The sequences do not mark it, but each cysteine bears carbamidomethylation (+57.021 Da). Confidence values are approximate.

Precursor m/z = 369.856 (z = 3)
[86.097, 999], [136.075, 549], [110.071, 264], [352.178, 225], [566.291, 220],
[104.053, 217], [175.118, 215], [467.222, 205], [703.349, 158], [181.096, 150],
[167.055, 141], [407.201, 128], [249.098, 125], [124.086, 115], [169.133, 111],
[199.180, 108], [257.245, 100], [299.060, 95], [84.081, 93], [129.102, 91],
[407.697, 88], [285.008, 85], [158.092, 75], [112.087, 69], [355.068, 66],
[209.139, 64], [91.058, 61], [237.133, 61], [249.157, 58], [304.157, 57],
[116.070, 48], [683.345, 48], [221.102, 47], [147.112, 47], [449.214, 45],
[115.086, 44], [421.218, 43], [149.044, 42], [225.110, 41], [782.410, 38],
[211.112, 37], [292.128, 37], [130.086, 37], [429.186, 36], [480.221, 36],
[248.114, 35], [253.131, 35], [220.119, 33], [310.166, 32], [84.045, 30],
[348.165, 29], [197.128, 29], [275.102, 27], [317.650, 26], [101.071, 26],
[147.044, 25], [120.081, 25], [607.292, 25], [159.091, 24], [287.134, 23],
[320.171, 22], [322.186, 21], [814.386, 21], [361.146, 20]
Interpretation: LYQHVYER
Est. probability: 0.99
Modified residues: none; Elemental formula: C51H74N14O14; Intensity explained: 60%; Bonds covered: 5 of 7; Stretches of unproven order: L1-Q3
Annotation:
ion	m/z
y1	175.12
y2	304.16
y3	467.22
y4	566.29
y5	703.35
y5++	352.18
y1-NH3	158.09
y2-NH3	287.13
y3-H2O	449.21
y3-H2O++	225.11
y6-NH3	814.39
y6-H2O++	407.20
y6-NH3++	407.70
a2	249.16
int HV-CO	209.14
int HV	237.13
int YQ	292.13
int YQH	429.19
imm(E-H2O)	84.05
imm(L/I)	86.10
imm(Q)	101.07
imm(H)	110.07
imm(R-NH3)	112.09
imm(Y)	136.08

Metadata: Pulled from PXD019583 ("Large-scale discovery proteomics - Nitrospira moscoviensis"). The sample was sourced from Nitrospira moscoviensis. Soluble proteins: bead/sonication lysis, TCA precipitation, urea, DTT/IAM, trypsin, high pH RP fractionation (8 fractions). Membranes: French press, ultracentrifugation, DDM solubilisation, LysC/trypsin/chymotrypsin digests, Oasis HLB. Nano-LC DDA on Q Exactive Plus, duplicate injections. Sample conditions: run type: fraction series; strain: M-1; genome: NZ_CP011801.1; material: cells; medium: NOB mineral salts medium with nitrite; setting: membrane bioreactor, steady state; extract: soluble protein fraction, high pH reversed-phase fractionated; fraction: high pH fraction 3. The digesting enzyme was trypsin.